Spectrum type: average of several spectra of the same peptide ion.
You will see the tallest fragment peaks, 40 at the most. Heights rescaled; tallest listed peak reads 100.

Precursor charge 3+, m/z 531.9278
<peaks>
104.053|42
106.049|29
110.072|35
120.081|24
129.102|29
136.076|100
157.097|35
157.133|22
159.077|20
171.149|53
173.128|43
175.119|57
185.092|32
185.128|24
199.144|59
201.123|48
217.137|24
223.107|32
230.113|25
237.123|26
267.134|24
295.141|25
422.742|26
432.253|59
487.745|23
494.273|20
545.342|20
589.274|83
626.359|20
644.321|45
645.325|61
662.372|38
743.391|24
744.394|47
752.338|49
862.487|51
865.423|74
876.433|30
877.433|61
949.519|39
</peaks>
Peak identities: 136.08 = imm. Y, 432.25 = y4, 175.12 = y1, 110.07 = imm. H, 545.34 = y5
Assignment: HTLTCTYNDLASVR (60%); else none of these (40%)

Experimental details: organism=Escherichia coli. Fragmentation type: HCD.